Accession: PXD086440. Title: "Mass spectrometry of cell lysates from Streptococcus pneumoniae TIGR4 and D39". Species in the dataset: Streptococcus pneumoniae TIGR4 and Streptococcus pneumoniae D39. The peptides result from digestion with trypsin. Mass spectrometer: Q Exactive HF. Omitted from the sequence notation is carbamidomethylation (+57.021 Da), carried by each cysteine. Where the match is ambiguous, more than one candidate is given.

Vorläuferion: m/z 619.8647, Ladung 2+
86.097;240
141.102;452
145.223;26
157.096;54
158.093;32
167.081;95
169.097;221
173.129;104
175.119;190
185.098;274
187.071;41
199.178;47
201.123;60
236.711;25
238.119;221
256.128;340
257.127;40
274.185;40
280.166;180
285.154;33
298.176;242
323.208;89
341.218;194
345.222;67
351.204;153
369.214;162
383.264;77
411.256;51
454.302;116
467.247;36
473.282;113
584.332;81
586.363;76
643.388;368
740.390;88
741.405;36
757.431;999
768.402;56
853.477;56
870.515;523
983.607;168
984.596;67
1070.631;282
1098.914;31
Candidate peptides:
#1 APSLINGLQAVR (99%)
PTMs: none | Formula: C54H95N17O16 | Error: +0.5 ppm | Matched intensity: 81% | Backbone bonds with an ion: 10 of 11 | Observed mass: 1237.715 Da
Assigned peaks: imm. L/I (86.097), a2 (141.102), y1-NH3 (158.093), b2 (169.097), SL-CO internal (173.129), y1 (175.119), SL internal (201.123), b3-H2O (238.119), b3 (256.128), y2 (274.185), PSL-H2O internal (280.166), ING internal (285.154), PSL internal (298.176), a4 (341.218), y3 (345.222), b4-H2O (351.204), b4 (369.214), PSLI internal (411.256), y4 (473.282), y5 (586.363), y6 (643.388), y7 (757.431), y8 (870.515), y9 (983.607), y10 (1070.631)